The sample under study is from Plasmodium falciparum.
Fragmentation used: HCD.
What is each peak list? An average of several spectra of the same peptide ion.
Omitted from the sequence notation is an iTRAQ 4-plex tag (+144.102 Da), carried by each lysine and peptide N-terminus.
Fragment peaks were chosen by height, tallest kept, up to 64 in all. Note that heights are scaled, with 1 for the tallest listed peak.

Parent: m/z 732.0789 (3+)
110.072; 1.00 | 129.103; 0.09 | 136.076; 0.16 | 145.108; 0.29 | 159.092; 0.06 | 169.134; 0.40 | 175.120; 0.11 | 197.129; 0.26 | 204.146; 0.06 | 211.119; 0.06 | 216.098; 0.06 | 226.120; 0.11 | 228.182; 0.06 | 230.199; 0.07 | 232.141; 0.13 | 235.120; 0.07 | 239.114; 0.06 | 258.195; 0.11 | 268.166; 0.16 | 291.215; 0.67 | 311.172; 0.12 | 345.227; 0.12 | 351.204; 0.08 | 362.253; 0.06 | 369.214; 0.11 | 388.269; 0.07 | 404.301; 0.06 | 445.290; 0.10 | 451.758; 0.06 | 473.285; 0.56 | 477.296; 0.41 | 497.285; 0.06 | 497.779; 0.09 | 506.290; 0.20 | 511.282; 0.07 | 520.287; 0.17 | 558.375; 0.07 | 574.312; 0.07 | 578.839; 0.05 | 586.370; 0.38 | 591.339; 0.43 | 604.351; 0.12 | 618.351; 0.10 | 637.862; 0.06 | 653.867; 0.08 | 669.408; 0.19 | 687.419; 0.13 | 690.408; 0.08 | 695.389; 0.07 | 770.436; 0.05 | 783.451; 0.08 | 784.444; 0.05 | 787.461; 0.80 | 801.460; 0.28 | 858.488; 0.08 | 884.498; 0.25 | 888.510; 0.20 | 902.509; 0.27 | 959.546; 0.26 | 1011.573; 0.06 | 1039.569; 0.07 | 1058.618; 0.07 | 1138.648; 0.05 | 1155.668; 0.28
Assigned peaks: 291.22: y1, 477.30: y2, 591.34: y3, 690.41: y4, 787.46: y5, 888.51: y6, 959.55: y7, 1058.62: y8, 1155.67: y9, 232.14: b1, 345.23: b2, 473.29: b3, 586.37: b4, 687.42: b5, 801.46: b6, 902.51: b7, 1039.57: b8, 520.29: b8^2+, 618.35: b10^2+, 653.87: b11^2+, 574.31: y3-17, 770.44: y5-17, 1138.65: y9-17, 637.86: y10-18^2+, 669.41: b5-18, 783.45: b6-18, 884.50: b7-18, 511.28: b8-18^2+, 695.39: b12-18^2+, 204.15: a1, 445.29: a3, 558.38: a4, 1011.57: a8, 169.13: internal PV-28, 197.13: internal PV, 211.12: internal TH-28, 216.10: internal TN, 235.12: internal HP, 239.11: internal TH, 268.17: internal PVA, 311.17: internal PVN, 369.21: internal PVAT, 110.07: immonium H, 159.09: immonium W, 145.11: tag ion, 784.44: b6-18 isotope
Likeliest peptide: SLQLTNTHPVATPVNWK - 0.99
PTMs: only the fixed ones
Monoisotopic mass: 2193.2150 Da
Explained intensity: 85%
Backbone bonds with an ion: 16 of 16
Stretches of unproven order: none